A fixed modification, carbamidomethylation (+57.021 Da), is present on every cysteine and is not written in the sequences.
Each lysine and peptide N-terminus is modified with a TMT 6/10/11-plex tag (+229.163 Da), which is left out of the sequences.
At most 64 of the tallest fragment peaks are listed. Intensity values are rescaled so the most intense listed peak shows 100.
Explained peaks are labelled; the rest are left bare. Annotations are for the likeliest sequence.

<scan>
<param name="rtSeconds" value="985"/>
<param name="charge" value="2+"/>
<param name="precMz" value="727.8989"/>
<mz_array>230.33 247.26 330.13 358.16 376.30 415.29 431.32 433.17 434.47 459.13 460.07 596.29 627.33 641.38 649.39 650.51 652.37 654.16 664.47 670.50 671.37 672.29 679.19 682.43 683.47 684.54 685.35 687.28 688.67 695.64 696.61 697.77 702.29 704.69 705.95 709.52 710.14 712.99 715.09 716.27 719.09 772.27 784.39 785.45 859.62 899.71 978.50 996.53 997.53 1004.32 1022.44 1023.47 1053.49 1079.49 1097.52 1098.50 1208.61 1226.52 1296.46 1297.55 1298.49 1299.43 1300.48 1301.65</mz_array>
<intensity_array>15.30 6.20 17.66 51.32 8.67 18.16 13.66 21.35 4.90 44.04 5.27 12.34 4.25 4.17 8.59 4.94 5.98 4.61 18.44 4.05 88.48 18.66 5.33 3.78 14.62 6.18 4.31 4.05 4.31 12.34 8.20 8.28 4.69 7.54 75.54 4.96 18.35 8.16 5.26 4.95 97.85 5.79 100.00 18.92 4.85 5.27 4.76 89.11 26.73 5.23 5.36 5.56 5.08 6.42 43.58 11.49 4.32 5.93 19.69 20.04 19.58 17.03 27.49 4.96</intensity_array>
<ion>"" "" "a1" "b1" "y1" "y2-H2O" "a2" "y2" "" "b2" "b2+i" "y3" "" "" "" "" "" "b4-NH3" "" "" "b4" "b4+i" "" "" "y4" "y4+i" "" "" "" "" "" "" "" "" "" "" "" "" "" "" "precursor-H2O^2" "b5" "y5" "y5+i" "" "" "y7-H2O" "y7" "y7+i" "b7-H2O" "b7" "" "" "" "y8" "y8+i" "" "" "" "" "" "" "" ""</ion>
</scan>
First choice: QTPDTSYGK
Confidence: confident, 99%
Theoretical neutral mass: 1453.7819 Da
Intensity explained: 65%
Protein: F-BAR and double SH3 domains protein 2 (Fchsd2, Q3USJ8)
Protein positions: 702-710
Taxon: Mus musculus
Precursor neutral mass: 1453.783 Da
Order not fixed by the main ion series: P3-D4

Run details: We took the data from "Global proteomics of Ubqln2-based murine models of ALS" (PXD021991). Organisms in this study: Homo sapiens and Mus musculus. Sample details: material: hippocampus; tmt channels: Ubqln2 knockout and wild type littermates mixed; method: TMT10-plex SPS-MS3, Orbitrap Fusion; fraction: 2. Protease for the digest: trypsin. Spectra were acquired by CID fragmentation. The fragment scans are low resolution (about ±0.5 m/z).